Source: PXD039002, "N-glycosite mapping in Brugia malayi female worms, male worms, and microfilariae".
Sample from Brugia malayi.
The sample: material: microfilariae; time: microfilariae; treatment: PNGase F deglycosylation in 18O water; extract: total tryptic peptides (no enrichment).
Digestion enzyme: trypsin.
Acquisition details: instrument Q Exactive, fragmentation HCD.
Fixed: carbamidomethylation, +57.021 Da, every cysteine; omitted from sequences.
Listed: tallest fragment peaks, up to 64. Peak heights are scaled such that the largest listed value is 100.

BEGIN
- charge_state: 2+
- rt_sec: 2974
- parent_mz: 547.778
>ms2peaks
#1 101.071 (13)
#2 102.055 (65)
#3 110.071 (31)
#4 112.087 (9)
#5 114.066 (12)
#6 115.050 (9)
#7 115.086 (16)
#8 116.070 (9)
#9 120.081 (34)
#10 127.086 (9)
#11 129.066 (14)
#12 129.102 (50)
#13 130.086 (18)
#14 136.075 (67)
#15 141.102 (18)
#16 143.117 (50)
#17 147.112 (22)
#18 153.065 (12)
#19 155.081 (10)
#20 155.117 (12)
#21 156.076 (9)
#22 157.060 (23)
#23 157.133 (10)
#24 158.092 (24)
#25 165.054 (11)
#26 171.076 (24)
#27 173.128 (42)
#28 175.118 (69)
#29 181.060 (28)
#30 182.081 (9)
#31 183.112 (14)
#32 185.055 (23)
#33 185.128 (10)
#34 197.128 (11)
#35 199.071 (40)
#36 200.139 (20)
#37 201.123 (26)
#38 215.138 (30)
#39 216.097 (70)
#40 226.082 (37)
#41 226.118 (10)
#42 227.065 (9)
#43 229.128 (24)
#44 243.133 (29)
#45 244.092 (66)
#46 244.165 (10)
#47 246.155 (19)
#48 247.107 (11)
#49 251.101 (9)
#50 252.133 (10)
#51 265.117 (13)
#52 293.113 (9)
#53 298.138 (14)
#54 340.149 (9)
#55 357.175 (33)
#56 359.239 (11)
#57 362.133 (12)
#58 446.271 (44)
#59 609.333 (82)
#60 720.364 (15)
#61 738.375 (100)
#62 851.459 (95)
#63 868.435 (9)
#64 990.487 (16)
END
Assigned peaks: y6 = 738.375, y7 = 851.459, y5 = 609.333, a2 = 216.097, y1 = 175.118, immonium Y = 136.075, b2 = 244.092, immonium E = 102.055, y4 = 446.271, int(SI-CO) = 173.128, b2-H2O = 226.082, b3 = 357.175, int(EL-CO) = 215.138, int(EL) = 243.133, int(SI) = 201.123, y2-NH3 = 229.128, y1-NH3 = 158.092, y2 = 246.155, y6-H2O = 720.364, int(SI-H2O) = 183.112, int(EY-CO) = 265.117, y3 = 359.239, int(IA) = 185.128, int(IA-CO) = 157.133, b2-NH3 = 227.065, int(YS) = 251.101, immonium R-NH3 = 112.087, b3-NH3 = 340.149, int(EY) = 293.113
Best hit: NELEYSIAR (0.99)
PTMs: none
Intensity explained: 62%
Bond coverage: 7 of 8
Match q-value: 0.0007
Observed mass: 1093.541 Da
Residues the ladder does not order: N1-E2